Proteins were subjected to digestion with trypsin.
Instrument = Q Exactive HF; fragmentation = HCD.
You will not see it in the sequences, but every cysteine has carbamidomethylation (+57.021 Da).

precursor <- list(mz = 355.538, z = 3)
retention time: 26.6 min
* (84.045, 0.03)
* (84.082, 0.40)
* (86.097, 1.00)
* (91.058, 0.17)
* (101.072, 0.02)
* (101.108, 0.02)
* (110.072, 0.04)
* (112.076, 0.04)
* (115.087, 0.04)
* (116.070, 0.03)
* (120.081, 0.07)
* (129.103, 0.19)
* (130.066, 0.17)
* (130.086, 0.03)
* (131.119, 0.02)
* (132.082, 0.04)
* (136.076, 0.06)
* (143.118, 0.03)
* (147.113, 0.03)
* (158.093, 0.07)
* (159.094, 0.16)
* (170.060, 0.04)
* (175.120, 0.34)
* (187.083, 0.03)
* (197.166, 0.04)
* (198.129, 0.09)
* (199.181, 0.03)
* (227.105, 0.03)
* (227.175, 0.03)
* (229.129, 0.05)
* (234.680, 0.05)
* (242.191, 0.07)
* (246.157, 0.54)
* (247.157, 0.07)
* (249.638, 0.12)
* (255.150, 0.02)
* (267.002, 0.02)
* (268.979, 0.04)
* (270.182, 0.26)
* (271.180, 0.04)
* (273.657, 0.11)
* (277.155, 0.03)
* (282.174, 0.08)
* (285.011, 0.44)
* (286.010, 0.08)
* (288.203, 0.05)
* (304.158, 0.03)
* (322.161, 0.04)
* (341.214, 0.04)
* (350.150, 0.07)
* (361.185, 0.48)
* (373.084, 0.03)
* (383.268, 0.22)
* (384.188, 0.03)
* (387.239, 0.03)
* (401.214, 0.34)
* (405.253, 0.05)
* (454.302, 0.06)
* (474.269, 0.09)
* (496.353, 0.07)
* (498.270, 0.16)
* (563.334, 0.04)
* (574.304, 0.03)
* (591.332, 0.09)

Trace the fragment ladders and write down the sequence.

Precursor m/z 355.538 at 3+ works out to 1063.592 Da neutral mass.

Starting from water plus a proton (19.018), the y series reads from the C-terminus:
y1 175.120: +156.102 = R
y2 246.157: +71.037 = A
y3 361.185: +115.028 = D
y4 474.269: +113.084 = L/I
Subtracting the last y ion from MH+: 590.33 = a gap (residues unknown)

Start at 1.007 (a proton) and follow the b series from the N-terminus:
b2 242.191: +241.184 = a gap that may be K + L/I (this step gives no order)
b3 405.253: +163.062 = Y
b4 591.332: +186.079 = W

That gives [gap 241.184]YWLDAR; these steps do not settle the rest. Any L could be I.

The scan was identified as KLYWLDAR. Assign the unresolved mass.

241.184 = KL (calculated 241.179)
Whole peptide: calculated 1063.581 Da, measured 1063.592.

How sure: very strong, 99%
Peaks accounted for: immonium K-NH3 (84.082) | immonium L/I (86.097) | a1 (101.108) | immonium Y (136.076) | y1-NH3 (158.093) | immonium W (159.094) | y1 (175.120) | y2-NH3 (229.129) | b2 (242.191) | y2 (246.157) | internal-LY (277.155) | y5-NH3²⁺ (322.161) | internal-YW (350.150) | y3 (361.185) | b3-H2O (387.239) | b3 (405.253) | y4 (474.269) | a4 (563.334) | b4-NH3 (574.304) | b4 (591.332)